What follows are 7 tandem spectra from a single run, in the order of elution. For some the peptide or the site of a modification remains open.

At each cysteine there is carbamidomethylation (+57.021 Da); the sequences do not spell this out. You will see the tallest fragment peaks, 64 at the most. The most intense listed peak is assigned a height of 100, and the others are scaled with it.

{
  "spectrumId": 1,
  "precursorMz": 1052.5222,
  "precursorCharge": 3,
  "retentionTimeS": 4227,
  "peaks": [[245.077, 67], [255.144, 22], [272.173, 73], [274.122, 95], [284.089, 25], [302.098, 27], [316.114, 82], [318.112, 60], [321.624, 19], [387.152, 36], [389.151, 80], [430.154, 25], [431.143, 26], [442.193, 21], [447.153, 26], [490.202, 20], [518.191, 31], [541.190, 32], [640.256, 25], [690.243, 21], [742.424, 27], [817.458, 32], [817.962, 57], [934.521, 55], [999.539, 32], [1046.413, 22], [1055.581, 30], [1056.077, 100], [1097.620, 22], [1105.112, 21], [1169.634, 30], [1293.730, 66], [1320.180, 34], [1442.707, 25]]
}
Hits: {"AMADENGEQ[Deamidated]VLEAYPSRPVQVQGLNSVPR": "45%", "AMADEN[Deamidated]GEQVLEAYPSRPVQVQGLNSVPR": "40%"}
Annotation, taking the likeliest candidate: internal DE (245.08) | y2-NH3 (255.14) | y2 (272.17) | b3 (274.12) | internal ADE (316.11) | internal MAD (318.11) | b4 (389.15) | internal MADE (447.15) | a5 (490.20) | b5 (518.19) | y7 (742.42) | y15^2 (817.46) | y15^2 M+1 (817.96) | y17^2 (934.52) | b10 (1046.41) | y19^2 (1055.58) | y10 (1097.62) | y20^2 (1105.11) | y21^2 (1169.63) | y12 (1293.73) | b27^2 (1442.71)

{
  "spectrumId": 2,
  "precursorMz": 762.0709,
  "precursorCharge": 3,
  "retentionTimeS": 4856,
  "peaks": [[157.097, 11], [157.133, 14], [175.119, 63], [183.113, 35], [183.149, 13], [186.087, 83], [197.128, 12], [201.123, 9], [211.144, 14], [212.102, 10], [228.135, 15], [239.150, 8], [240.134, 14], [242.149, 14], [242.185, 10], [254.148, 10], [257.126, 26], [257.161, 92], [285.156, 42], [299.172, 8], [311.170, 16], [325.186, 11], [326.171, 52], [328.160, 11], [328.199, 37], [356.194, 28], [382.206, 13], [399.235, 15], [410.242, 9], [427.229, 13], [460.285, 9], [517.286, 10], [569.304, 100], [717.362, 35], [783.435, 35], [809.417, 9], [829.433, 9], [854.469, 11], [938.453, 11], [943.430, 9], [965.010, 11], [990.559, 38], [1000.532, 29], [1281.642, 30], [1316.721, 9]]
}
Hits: {"GAGVAAVTGALGALTLQ[Deamidated]DAEGRER": "65%"}
Annotation: y1 (175.12) | b3 (186.09) | internal AGV (228.14) | internal VAA (242.15) | a4 (257.16) | b4 (285.16) | internal AGVA (299.17) | a5 (328.20) | b5 (356.19) | a6 (399.24) | b6 (427.23) | y4 (517.29) | y6 (717.36) | y16^2 (829.43) | y8-H2O (943.43) | y19^2 (965.01) | y20^2 (1000.53)

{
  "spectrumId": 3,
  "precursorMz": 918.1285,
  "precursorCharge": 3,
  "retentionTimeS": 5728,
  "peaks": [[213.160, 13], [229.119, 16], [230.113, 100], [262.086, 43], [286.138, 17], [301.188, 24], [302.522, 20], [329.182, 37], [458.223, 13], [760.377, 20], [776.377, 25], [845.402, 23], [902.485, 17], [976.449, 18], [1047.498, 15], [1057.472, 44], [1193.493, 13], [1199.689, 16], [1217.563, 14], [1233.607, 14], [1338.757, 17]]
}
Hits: {"TAGVEVESGEQADAAHALIAGWLTAQR via the M+1 peak": "60%"}
Annotation: b3 (230.11) | internal GVE (286.14) | a4 (301.19) | b4 (329.18) | b5 (458.22) | y8 (902.49) | y11 (1199.69)

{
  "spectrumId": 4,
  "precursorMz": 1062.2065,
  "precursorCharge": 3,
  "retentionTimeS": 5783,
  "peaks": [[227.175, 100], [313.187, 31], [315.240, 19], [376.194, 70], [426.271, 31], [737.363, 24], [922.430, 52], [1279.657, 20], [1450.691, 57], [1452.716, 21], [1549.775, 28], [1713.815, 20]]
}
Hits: {"LLAQLTSNTAPDVFYVGDDKIGQFVDSNR via the M+1 peak": "85%"}
Modifications: none
Annotation: b2 (227.18) | internal LAQ (313.19) | y3 (376.19) | b4 (426.27) | y6 (737.36) | y8 (922.43) | y13 (1450.69)

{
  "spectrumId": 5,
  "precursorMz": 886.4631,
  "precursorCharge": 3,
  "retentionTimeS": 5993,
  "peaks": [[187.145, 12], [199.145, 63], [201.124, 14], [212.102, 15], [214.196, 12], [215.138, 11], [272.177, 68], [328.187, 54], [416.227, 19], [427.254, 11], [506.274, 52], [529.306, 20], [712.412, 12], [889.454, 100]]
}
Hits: {"VVEVPPLQYLTIDGAGDPNTAPAYR via the M+1 peak": "60%"}
Annotation: internal LT-CO (187.15) | b2 (199.15) | internal PN (212.10) | internal LT (215.14) | b3 (328.19) | b4 (427.25) | y4 (506.27) | y8 (889.45)

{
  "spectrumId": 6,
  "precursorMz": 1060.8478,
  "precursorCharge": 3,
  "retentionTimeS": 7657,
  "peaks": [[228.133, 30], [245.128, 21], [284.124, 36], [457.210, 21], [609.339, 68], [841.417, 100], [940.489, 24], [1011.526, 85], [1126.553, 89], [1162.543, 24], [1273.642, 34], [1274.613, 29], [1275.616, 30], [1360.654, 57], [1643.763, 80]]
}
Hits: {"NLSFVQADATDLP[Oxidation]FPDASFDAVTMSYALR via the M+2 peak": "80%"}
Annotation: b2 (228.13) | internal FP (245.13) | internal PDA (284.12) | y5 (609.34) | y7 (841.42) | y8 (940.49) | y9 (1011.53) | y10 (1126.55) | b11 (1162.54) | b12 (1275.62) | y12 (1360.65) | y15 (1643.76)

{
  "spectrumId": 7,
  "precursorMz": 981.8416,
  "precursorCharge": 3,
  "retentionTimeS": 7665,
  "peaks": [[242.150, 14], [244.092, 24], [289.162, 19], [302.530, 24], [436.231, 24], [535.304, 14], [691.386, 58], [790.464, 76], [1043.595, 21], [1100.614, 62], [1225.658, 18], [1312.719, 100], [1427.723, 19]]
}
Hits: {"GGEIQLTDALQVM[Oxidation]AADPDGPGVVGVVFGGR via the M+2 peak": "90%"}
Modifications: oxidation on M13
Annotation: internal IQ (242.15) | b3 (244.09) | y3 (289.16) | y4 (436.23) | y5 (535.30) | y7 (691.39) | y8 (790.46) | y11 (1043.60) | y12 (1100.61) | b12 (1225.66) | y14 (1312.72) | y15 (1427.72)

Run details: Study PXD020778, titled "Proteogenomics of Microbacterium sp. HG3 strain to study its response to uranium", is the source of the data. The sample material stems from Microbacterium sp. The digest was prepared with trypsin. Instrument of acquisition: Q Exactive HF.